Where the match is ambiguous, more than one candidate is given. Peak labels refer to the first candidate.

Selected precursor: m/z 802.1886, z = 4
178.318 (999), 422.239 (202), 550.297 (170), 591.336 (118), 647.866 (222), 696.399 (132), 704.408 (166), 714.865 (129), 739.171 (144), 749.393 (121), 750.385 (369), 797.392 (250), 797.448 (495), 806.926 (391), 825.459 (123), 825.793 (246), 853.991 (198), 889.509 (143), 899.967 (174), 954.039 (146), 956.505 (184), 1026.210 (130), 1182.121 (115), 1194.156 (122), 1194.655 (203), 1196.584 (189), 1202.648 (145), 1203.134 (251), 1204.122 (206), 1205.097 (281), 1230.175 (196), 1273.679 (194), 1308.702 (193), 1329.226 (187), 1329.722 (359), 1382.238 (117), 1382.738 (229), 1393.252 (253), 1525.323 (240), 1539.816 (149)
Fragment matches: 797.448: y14++, 1329.722: z24++ iso1, 1393.252: z25++, 825.793: y22+++ iso1, 1382.738: c24++ iso1, 647.866: y12++, 1194.655: z21++ iso1, 422.239: c3+, 853.991: y15++, 1308.702: c23++, 1329.226: z24++, 550.297: c4+, 704.408: y13++, 889.509: y16++, 696.399: z13++, 1026.210: z27+++, 825.459: y22+++, 1194.156: z21++, 749.393: c6+, 591.336: z5+, 1382.238: c24++
Top hit: LYQQAQAQIQQQALWLPLAHPTAFALTR
Posterior probability: 0.90
Mods: none; Calculated mass: 3204.7196 Da; Explained intensity: 47%; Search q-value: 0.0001; Precursor neutral mass: 3204.725 Da

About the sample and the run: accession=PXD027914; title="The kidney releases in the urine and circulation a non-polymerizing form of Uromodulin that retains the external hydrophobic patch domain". The sample: organism: Homo sapiens; method: Orbitrap Fusion Lumos, trypsin digest, EThcD. Digestion enzyme: trypsin. Fragmentation was carried out by EThcD.